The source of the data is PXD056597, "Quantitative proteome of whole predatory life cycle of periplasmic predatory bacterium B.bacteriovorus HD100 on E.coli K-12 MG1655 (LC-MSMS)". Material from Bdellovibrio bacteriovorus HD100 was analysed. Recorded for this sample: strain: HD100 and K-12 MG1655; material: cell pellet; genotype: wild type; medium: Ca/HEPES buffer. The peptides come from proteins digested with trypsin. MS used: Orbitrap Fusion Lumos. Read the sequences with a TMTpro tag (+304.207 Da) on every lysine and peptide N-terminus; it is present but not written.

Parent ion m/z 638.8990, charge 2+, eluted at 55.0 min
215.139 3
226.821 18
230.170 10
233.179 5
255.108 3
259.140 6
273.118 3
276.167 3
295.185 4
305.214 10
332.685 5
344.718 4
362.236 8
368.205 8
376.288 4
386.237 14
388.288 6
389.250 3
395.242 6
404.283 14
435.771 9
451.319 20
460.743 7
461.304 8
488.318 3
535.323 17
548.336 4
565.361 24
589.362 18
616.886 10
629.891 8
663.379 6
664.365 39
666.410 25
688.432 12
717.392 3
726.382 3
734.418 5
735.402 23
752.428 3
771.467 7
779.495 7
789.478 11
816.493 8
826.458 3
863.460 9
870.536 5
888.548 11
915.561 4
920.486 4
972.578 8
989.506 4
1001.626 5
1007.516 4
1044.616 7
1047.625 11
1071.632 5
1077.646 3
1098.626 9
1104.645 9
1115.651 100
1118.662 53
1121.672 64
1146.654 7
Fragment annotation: 276.167 y2+; 389.250 y3+; 488.318 y4+; 295.185 y5++; 344.718 y6++; 816.493 y7+; 915.561 y8+; 362.236 b1+; 461.304 b2+; 589.362 b3+; 688.432 b4+; 789.478 b5+; 888.548 b6+; 1001.626 b7+; 259.140 y2-NH3+; 771.467 b5-H2O+; 870.536 b6-H2O+; 629.891 precursor-H2O++; 305.214 intact tag
Best hit: GVQVTVITR (99%)
Elemental formula: C50[13C]7H102N14[15N]2O16
Intensity explained: 19%
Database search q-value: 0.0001
Neutral mass: 1275.783 Da